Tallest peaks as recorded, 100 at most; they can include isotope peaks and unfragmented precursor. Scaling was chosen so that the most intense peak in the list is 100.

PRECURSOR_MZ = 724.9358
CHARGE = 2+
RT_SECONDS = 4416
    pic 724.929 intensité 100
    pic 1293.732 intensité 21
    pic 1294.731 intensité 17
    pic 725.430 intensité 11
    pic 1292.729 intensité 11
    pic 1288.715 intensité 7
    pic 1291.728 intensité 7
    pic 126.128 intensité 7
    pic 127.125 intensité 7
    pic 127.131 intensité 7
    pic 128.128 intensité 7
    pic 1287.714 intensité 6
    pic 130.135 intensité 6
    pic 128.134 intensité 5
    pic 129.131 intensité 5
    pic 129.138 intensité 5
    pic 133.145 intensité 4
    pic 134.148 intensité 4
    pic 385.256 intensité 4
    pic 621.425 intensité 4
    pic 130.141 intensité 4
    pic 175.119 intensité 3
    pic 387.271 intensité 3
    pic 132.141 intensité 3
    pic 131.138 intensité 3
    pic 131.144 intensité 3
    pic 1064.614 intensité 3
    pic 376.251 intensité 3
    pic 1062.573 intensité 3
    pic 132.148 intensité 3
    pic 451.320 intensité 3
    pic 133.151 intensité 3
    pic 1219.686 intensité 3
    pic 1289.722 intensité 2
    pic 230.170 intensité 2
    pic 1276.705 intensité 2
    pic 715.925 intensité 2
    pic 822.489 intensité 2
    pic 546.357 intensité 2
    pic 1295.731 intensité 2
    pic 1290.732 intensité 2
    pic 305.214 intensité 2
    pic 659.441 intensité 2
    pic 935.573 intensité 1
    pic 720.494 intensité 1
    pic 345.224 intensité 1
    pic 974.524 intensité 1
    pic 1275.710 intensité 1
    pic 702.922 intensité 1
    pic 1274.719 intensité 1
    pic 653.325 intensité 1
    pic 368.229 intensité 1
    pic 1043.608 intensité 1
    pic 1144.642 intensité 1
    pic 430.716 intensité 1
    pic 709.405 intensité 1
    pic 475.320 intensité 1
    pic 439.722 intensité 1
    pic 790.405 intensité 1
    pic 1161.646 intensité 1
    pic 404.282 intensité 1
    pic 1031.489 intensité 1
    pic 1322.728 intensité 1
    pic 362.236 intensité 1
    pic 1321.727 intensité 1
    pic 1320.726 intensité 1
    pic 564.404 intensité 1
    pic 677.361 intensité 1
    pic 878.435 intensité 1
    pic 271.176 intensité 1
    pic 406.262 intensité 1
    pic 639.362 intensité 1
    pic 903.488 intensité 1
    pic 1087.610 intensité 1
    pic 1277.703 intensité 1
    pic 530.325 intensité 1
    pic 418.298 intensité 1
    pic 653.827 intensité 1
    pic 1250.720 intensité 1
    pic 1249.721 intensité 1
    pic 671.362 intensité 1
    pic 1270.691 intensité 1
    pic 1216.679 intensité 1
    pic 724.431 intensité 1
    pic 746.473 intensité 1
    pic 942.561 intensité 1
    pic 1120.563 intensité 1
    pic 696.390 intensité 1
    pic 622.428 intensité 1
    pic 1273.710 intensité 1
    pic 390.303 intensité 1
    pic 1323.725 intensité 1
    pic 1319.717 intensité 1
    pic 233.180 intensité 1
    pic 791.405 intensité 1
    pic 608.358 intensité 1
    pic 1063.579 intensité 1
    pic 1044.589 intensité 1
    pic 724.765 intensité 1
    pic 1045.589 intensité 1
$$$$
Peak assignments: y1+ +R at 175.119; y3+ +PI at 385.256; y8+ at 942.561; y9+ +T at 1043.608; b1+ +(tmtpro)-T at 406.262; b3+ +TT at 608.358; b4+ +T at 709.405; b5+ +L at 822.489; b6+ +I at 935.573; b7+ +E at 1064.614; y2-NH3+ at 271.176; y3-NH3+ at 368.229; prec-H2O++ at 715.925; whole tag at 305.214; tag reporter at 126.128; tag reporter at 127.125; tag reporter at 127.131; tag reporter at 128.128; tag reporter at 128.134; tag reporter at 129.131; tag reporter at 129.138; tag reporter at 130.135; tag reporter at 130.141; tag reporter at 131.138; tag reporter at 131.144; tag reporter at 132.141; tag reporter at 132.148; tag reporter at 133.145; tag reporter at 133.151; tag reporter at 134.148
Proposed sequence: (tmtpro)-TTTTLIEPIR
Chance of being right: 99%
Alternative assignments: none close
Mods: a TMTpro tag on the N-terminus; Precursor error: -0.0 ppm; Share of listed intensity explained: 28%; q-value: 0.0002; From protein: E3 ubiquitin-protein ligase BRE1B (RNF40, O75150); Organism: Homo sapiens; Neutral mass: 1447.857 Da
Likely also present: (tmtpro)-GLALSNSDVIR, charge 2, m/z 724.92; its peaks: y3+ at 387.271; b2+ at 475.320; b3+ at 546.357; b4+ at 659.441; b5+ at 746.473; y7+ at 790.405; y8+ at 903.488; y9+ at 974.524; b8+ at 1062.573; y10+ at 1087.610; b9+ at 1161.646; b10+ at 1274.719

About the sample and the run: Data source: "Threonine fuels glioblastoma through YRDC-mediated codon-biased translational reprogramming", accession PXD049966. The sample is from Homo sapiens. Sample details: strain: GSC456; material: glioblastoma stem cells; health: glioblastoma; fraction: 04. The protein sample was treated with trypsin for digestion. Spectra from Orbitrap Fusion Lumos, fragmentation method HCD.